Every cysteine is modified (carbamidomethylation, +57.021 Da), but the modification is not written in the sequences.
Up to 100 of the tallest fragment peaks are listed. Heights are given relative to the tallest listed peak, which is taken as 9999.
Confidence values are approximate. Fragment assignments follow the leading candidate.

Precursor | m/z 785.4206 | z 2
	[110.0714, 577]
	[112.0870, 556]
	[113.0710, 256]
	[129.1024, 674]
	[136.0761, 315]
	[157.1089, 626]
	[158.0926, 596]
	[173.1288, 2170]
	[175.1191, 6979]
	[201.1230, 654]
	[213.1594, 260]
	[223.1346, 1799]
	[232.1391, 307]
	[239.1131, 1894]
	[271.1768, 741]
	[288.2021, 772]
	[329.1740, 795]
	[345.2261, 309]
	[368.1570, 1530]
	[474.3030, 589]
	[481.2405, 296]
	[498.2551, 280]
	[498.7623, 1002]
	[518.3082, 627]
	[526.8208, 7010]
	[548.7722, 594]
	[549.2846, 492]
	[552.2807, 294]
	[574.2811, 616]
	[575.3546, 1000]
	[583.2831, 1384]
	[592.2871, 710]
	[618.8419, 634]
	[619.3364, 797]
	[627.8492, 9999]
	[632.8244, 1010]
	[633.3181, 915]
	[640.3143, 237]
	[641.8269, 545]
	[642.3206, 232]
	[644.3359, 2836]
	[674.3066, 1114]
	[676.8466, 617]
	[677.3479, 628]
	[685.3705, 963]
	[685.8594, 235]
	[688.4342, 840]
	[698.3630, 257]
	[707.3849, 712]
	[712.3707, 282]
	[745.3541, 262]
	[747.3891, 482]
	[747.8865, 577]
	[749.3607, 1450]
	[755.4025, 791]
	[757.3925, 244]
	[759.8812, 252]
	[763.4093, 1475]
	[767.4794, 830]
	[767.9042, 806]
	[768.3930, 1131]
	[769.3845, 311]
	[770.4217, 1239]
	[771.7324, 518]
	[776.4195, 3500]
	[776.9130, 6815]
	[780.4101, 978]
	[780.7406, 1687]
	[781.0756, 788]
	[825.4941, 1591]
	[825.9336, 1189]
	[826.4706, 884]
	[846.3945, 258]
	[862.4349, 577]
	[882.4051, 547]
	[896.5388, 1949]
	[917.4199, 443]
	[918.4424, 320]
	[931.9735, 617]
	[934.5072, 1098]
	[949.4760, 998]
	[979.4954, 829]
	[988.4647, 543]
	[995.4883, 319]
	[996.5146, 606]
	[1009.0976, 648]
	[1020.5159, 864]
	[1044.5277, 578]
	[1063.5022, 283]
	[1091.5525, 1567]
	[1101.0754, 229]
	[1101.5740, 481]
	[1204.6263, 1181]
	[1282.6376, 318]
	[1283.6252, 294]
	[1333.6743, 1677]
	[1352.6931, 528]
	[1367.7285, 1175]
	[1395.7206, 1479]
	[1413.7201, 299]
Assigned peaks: y11^2+ = 627.8492, y9^2+ = 526.8208, y1 = 175.1191, p-NH3^2+ = 776.9130, p-H2O^2+ = 776.4195, a2 = 173.1288, y8 = 896.5388, y7 = 825.4941, b13 = 1395.7206, b11-H2O^2+ = 583.2831, a13 = 1367.7285, b6 = 674.3066, b12-H2O^2+ = 632.8244, y5 = 575.3546, y12^2+ = 685.3705, y6 = 688.4342, y11-NH3^2+ = 619.3364, y2 = 288.2021, y2-NH3 = 271.1768, b11^2+ = 592.2871, b2 = 201.1230, y11-H2O^2+ = 618.8419, y12-NH3^2+ M+1 = 677.3479, y9-NH3^2+ = 518.3082, y1-H2O = 157.1089, y12-NH3^2+ = 676.8466, y1-NH3 = 158.0926, b10^2+ = 548.7722, y4 = 474.3030, imm. H = 110.0714, imm. R-NH3 = 112.0870, b8 = 882.4051, b12^2+ = 641.8269, y12-NH3 = 1352.6931, b9 = 995.4883, b12 = 1282.6376, b9^2+ = 498.2551, b7 = 745.3541, int VL = 213.1594, b13^2+ = 698.3630
Best hit: SIDSDRAHLTSVLR, almost certain, 99%
Modifications: none
Calculated mass: 1568.8271 Da
Mass error: -0.3 ppm
Explained intensity: 57%
Residues the ladder does not order: S1-I2, S4-D5

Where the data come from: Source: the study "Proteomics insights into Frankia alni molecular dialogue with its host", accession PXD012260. The origin of the sample is Frankia alni ACN14a. Experimental condition: strain: ACN14a. The proteins were cleaved with trypsin. Acquired on Q Exactive.